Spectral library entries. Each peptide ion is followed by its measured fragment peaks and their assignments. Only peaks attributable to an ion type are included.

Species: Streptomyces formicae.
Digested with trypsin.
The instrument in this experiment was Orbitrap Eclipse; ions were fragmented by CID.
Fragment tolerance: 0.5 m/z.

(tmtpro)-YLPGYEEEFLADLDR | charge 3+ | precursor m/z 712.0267
290.10:16 y2
403.19:15 y3
514.32:15 b6^2
518.25:73 y4
519.23:22 y4+i
579.23:23 b7^2
581.39:67 b2
582.34:27 b2+i
589.30:93 y5
590.32:42 y5+i
643.33:41 b8^2
702.36:40 y6
717.33:33 b9^2
735.33:13 b4
773.87:100 b10^2
809.41:65 b11^2
849.46:33 y7
850.47:21 y7+i
1027.51:15 b6
Estimated probability: 0.99

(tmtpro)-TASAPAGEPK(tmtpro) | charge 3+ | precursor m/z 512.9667
274.68:41 y2^2
430.77:9 b7^2
451.57:18 y1 or y6^2
478.31:17 y7-H2O^2
495.23:100 b8^2
548.43:61 y2
549.41:12 y2+i
635.37:20 b4
803.49:4 b6
989.52:17 b8
990.48:5 b8+i
Estimated probability: 0.99

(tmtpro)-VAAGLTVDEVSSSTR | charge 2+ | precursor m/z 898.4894
376.31:16 a1
404.28:38 b1
475.33:24 b2
546.40:23 b3
603.44:13 b4
636.40:13 y6
716.48:22 b5
765.41:56 y7
799.58:13 b6-H2O
880.45:43 y8
889.59:26 precursor-H2O^2
979.50:14 y9
1031.68:52 b8
1080.55:23 y10
1160.64:18 b9
1250.65:58 y12
1259.73:13 b10
1321.65:42 y13
1392.69:100 y14
1393.66:24 y14+i
Estimated probability: 0.99